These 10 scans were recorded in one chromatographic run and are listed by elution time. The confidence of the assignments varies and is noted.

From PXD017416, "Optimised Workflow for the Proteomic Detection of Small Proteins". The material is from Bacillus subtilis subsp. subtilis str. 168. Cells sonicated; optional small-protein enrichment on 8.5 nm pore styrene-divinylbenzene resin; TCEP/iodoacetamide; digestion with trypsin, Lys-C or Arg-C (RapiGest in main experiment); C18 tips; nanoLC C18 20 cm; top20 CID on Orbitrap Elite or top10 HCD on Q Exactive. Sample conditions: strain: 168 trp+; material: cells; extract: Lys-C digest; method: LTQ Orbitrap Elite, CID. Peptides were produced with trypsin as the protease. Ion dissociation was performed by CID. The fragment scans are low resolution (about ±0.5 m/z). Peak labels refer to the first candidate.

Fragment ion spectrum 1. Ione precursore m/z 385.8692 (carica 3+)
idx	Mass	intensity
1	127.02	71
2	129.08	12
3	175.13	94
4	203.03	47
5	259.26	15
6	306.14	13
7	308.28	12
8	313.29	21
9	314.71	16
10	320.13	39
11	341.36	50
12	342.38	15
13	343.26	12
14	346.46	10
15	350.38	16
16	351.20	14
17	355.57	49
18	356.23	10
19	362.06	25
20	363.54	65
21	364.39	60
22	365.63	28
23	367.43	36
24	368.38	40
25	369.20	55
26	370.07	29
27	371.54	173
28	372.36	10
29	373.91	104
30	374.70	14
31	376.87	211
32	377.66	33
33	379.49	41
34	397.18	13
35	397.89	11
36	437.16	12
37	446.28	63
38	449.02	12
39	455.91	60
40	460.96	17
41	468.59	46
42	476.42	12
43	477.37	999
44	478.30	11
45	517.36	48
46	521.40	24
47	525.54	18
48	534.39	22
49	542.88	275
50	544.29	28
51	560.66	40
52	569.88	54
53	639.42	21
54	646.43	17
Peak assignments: 446.28 is y4, 517.36 is y5, 477.37 is y9²⁺, 542.88 is y10²⁺, 203.03 is b2, 639.42 is b6, 320.13 is b6²⁺, 175.13 is a2
First choice: AMGHIEAGAK[Carbamyl]K
Conf.: moderate, 75%
Close rivals: AMGHIEAGAKK[Carbamyl], very weak, 10%
Protein: Glyceraldehyde-3-phosphate dehydrogenase 2 (gapB, O34425) | Location: 106-116

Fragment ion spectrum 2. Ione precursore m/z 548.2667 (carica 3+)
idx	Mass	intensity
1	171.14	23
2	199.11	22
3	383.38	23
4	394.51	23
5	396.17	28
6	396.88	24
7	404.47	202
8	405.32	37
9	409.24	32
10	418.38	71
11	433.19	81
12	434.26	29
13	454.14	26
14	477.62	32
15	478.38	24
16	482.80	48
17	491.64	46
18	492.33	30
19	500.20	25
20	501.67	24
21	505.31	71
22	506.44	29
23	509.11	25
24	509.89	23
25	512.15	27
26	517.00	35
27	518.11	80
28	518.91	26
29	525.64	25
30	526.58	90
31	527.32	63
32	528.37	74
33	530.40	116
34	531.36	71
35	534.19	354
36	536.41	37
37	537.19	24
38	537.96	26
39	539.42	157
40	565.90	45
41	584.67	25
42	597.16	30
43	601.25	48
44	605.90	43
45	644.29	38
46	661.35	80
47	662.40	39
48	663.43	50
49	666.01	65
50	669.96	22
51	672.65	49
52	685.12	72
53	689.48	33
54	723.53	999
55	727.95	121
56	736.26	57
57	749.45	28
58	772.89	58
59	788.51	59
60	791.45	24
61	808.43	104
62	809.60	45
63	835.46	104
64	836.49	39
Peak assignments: 433.19 is y5, 661.35 is y7, 808.43 is y8, 736.26 is b6, 835.46 is b7, 404.47 is b10³⁺ or y8²⁺, 434.26 is y5+i, 662.40 is y7+i, 809.60 is y8+i, 836.49 is b7+i
First choice: TGEREYVFGK[Carbamyl]GGGDK
Conf.: very weak, 35%

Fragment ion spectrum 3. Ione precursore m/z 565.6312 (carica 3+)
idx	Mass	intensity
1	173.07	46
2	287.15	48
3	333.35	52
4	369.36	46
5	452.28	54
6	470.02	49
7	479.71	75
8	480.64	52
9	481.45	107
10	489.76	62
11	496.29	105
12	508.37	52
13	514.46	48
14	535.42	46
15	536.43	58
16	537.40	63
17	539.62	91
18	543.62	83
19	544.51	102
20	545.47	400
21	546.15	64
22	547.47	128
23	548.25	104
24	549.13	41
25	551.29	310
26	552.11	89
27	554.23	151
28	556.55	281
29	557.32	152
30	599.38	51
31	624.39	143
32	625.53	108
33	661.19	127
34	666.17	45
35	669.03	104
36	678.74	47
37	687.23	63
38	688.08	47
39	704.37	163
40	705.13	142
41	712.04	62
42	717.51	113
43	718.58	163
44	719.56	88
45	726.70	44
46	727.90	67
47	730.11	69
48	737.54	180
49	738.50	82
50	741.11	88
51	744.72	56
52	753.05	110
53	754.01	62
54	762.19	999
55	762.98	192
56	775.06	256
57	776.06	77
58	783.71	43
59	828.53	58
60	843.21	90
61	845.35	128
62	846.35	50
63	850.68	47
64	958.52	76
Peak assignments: 496.29 is y4, 624.39 is y5, 737.54 is y6, 369.36 is y6²⁺, 850.68 is y7, 489.76 is y8²⁺, 547.47 is y9²⁺, 661.19 is y11²⁺, 704.37 is y12²⁺, 762.19 is y13²⁺, 173.07 is b1, 845.35 is b7, 958.52 is b8, 479.71 is b8²⁺, 536.43 is b9²⁺, 669.03 is b11²⁺, 718.58 is b12²⁺, 775.06 is b13²⁺, 753.05 is y13-H2O²⁺, 738.50 is y6+i, 846.35 is b7+i
First choice: [Carbamyl]-EDSARDQLLQHVIK
Conf.: strong, 90%
Modifications: carbamylation on the N-terminus | Calculated mass: 1693.8747 Da | Mass error: -1.8 ppm | Intensity explained: 44% | Protein: Protein RocB (rocB, P39635) | Location: 433-446

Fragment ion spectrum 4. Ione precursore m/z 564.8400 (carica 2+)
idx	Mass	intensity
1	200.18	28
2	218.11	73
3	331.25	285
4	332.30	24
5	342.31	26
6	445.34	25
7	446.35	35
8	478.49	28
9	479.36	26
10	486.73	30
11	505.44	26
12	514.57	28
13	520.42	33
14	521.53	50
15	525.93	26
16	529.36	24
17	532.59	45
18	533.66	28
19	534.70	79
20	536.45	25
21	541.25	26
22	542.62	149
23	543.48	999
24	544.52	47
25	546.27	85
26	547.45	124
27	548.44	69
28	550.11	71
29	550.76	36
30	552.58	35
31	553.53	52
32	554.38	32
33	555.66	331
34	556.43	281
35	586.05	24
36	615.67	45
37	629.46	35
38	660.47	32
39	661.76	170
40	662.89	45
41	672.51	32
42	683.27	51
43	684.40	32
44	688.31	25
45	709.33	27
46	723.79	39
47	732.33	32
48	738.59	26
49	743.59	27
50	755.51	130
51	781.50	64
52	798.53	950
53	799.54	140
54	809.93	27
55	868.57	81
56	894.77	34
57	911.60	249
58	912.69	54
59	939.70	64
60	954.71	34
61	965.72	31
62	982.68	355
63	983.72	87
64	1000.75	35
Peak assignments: 218.11 is y2, 331.25 is y3, 446.35 is y4, 660.47 is y6, 798.53 is b7, 911.60 is b8, 982.68 is b9, 200.18 is y2-H2O, 781.50 is b7-NH3, 965.72 is b9-NH3, 555.66 is prec-H2O²⁺, 799.54 is b7+i, 912.69 is b8+i, 983.72 is b9+i
First choice: [Carbamyl]-LGVRTLDIAK
Conf.: strong, 90%
Modifications: carbamylation on the N-terminus | Calculated mass: 1127.6663 Da | Mass error: -0.7 ppm | Intensity explained: 43% | Protein: Probable glycine dehydrogenase (decarboxylating) subunit 2 (gcvPB, P54377) | Location: 393-402

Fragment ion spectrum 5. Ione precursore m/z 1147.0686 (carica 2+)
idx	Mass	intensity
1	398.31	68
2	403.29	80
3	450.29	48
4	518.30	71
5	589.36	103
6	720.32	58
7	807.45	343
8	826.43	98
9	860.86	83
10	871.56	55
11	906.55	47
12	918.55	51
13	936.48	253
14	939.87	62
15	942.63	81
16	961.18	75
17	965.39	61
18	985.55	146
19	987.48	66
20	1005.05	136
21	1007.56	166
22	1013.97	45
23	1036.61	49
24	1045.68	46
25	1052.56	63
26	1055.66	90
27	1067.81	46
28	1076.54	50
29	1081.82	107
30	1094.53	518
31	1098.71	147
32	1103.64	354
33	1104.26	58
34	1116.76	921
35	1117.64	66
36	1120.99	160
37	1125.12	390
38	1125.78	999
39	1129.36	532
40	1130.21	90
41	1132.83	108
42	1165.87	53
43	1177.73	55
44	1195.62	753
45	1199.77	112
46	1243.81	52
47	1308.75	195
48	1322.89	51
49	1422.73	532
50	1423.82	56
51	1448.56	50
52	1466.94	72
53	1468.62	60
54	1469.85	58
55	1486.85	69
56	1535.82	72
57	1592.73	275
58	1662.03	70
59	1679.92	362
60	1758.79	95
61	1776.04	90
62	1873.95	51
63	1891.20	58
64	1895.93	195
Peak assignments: 403.29 is y4, 518.30 is y5, 589.36 is y6, 720.32 is y7, 807.45 is y8, 936.48 is y9, 1007.56 is y10, 1094.53 is y11, 1195.62 is y12, 1308.75 is y13, 1422.73 is y14, 1535.82 is y15, 1592.73 is y16, 1679.92 is y17, 1895.93 is y19, 1005.05 is y20²⁺, 398.31 is b3, 871.56 is b8, 985.55 is b9, 1098.71 is b10, 1199.77 is b11, 1486.85 is b14, 1776.04 is b17, 918.55 is y9-H2O, 1076.54 is y11-H2O, 1177.73 is y12-H2O, 1052.56 is y21-H2O²⁺, 1758.79 is b17-NH3, 1873.95 is b18-NH3, 1423.82 is y14+i
First choice: [Carbamyl]-KILSESGLNITSAESMADGAQK
Conf.: moderate, 75%
Close rivals: K[Carbamyl]ILSESGLNITSAESMADGAQK, very weak, 10%
Protein: Succinate--CoA ligase [ADP-forming] subunit beta (sucC, P80886) | Location: 359-380

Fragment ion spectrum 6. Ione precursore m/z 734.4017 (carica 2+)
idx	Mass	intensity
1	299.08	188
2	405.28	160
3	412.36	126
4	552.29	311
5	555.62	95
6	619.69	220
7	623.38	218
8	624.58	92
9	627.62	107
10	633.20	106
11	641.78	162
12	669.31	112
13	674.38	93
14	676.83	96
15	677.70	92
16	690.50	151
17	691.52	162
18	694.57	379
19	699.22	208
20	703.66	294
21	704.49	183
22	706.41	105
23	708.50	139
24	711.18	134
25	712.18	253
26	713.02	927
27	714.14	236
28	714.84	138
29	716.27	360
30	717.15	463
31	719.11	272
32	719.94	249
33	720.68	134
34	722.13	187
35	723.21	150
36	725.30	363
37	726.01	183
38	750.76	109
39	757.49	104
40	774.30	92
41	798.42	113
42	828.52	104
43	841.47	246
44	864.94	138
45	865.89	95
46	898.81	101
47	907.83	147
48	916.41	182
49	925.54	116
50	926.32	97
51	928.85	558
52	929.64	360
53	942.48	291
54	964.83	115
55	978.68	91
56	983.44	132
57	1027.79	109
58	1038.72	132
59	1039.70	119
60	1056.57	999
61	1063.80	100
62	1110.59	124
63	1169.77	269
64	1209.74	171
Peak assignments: 405.28 is y3, 552.29 is y4, 623.38 is y5, 694.57 is y6, 841.47 is y7, 942.48 is y8, 1056.57 is y9, 1169.77 is y10, 299.08 is b3, 412.36 is b4, 916.41 is b9, 925.54 is y8-NH3, 757.49 is b7-NH3, 828.52 is b8-NH3, 725.30 is prec-H2O²⁺, 624.58 is y5+i
First choice: ANLINTFAAFSK[Carbamyl]K
Conf.: strong, 85%
Modifications: carbamylation on K12 | Calculated mass: 1466.7882 Da | Mass error: +0.5 ppm | Intensity explained: 32% | Protein: Putative NAD(P)H nitroreductase YfhC (yfhC, O31571) | Location: 67-79

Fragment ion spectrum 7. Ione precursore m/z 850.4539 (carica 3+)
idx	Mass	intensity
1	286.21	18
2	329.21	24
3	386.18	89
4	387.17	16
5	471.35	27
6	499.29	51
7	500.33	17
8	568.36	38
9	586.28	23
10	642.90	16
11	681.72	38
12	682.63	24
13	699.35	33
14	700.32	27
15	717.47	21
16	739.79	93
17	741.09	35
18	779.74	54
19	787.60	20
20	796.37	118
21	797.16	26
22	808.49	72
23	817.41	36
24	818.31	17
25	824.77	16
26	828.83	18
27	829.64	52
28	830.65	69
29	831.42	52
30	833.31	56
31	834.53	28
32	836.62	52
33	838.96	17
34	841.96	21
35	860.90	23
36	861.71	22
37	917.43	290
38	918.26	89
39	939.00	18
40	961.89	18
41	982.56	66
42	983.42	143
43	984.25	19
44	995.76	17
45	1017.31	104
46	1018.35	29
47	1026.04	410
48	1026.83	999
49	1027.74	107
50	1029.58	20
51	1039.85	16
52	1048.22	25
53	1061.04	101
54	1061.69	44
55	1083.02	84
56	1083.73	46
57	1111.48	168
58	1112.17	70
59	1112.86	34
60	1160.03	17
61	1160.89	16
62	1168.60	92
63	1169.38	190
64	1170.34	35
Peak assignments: 739.79 is y13²⁺, 796.37 is y14²⁺, 917.43 is y16²⁺, 982.56 is y17²⁺, 1026.04 is y18²⁺, 1083.02 is y19²⁺, 1111.48 is y20²⁺, 1168.60 is y21²⁺, 329.21 is b3, 386.18 is b4, 499.29 is b5, 586.28 is b6, 717.47 is b7, 1017.31 is y18-H2O²⁺, 699.35 is b7-H2O, 387.17 is b4+i, 500.33 is b5+i
First choice: [Carbamyl]-GIDGISMIELDQTDVVRHPLVAK
Conf.: strong, 90%
Modifications: carbamylation on the N-terminus | Calculated mass: 2548.3319 Da | Mass error: +3.1 ppm | Intensity explained: 37% | Protein: PhoH-like protein (phoH, P46343) | Location: 288-310

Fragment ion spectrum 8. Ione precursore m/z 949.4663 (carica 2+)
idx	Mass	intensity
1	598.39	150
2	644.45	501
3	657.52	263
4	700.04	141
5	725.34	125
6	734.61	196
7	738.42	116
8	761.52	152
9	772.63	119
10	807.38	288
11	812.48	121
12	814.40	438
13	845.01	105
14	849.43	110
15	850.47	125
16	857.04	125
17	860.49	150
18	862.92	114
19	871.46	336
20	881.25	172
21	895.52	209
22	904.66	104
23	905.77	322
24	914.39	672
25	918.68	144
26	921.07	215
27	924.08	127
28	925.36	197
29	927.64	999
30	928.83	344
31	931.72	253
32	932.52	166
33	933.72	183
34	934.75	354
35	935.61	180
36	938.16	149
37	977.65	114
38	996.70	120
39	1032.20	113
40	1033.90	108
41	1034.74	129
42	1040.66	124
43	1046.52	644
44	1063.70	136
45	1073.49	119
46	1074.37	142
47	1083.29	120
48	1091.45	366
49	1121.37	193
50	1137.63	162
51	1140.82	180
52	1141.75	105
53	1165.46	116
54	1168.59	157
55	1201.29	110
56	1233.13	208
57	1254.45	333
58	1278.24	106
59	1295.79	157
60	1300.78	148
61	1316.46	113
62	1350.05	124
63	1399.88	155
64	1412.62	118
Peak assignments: 644.45 is y6, 807.38 is y7, 977.65 is y9, 1137.63 is y10, 1300.78 is y11, 814.40 is y14²⁺, 871.46 is y15²⁺, 598.39 is b5, 761.52 is b6, 1091.45 is b9, 1254.45 is b10, 1073.49 is b9-H2O, 1074.37 is b9-NH3
First choice: [Carbamyl]-LNPMVYC[Carbamidomethyl]GLYPIDTAK
Conf.: strong, 85%
Modifications: carbamylation on the N-terminus and carbamidomethylation on C7 | Calculated mass: 1896.9114 Da | Mass error: +3.5 ppm | Intensity explained: 25% | Protein: Elongation factor 4 (lepA, P37949) | Location: 301-316

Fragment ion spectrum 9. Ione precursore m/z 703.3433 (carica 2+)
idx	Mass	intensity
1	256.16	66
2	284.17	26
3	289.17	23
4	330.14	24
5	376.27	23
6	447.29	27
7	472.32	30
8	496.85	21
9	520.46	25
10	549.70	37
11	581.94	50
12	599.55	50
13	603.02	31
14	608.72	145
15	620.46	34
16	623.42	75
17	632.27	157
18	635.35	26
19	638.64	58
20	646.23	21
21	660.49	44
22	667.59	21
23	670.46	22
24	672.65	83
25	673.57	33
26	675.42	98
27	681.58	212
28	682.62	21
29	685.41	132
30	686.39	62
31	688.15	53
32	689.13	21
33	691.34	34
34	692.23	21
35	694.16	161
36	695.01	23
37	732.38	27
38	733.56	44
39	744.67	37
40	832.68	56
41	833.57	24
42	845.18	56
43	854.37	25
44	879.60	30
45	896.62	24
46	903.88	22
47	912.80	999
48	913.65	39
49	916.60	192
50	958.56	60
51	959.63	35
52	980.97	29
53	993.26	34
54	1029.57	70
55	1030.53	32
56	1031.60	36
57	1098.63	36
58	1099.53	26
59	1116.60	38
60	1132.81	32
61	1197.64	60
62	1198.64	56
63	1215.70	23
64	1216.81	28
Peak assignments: 520.46 is y4, 635.35 is y5, 916.60 is y8, 1031.60 is y9, 632.27 is y11²⁺, 256.16 is b2-H2O, 472.32 is b4-H2O, 694.16 is prec-H2O²⁺
First choice: [Carbamyl]-VMTDPIADMLTR
Conf.: strong, 90%
Modifications: carbamylation on the N-terminus | Calculated mass: 1404.6741 Da | Mass error: -1.5 ppm | Intensity explained: 17% | Protein: Small ribosomal subunit protein uS8 (rpsH, P12879) | Location: 2-13

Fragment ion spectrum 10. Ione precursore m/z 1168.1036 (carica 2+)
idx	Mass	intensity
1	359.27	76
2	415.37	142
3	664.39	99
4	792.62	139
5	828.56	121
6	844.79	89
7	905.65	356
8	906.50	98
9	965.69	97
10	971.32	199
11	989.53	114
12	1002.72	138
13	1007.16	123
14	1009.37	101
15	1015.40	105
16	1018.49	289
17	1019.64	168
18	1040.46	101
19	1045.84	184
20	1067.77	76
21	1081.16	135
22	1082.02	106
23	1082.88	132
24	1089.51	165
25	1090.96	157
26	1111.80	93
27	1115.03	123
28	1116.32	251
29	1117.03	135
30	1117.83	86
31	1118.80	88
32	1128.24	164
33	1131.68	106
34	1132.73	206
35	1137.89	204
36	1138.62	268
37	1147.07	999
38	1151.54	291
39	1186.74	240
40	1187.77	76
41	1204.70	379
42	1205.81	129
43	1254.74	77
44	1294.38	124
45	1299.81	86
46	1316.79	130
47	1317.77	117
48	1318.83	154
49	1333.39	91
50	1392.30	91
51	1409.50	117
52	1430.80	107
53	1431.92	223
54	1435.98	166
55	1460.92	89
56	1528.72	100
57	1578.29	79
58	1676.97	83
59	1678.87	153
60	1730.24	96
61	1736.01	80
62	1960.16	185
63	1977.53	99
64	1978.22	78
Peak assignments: 359.27 is y3, 844.79 is y7, 1002.72 is y9, 1089.51 is y10, 1204.70 is y11, 1430.80 is y13, 792.62 is b6, 905.65 is b7, 1018.49 is b8, 1131.68 is b9, 1186.74 is y11-H2O, 1299.81 is y12-H2O, 1316.79 is b11-NH3, 1960.16 is b17-NH3, 906.50 is b7+i, 1019.64 is b8+i, 1205.81 is y11+i
First choice: [Carbamyl]-SLQQYEILLDSGTNELEIVK
Conf.: weak, 40%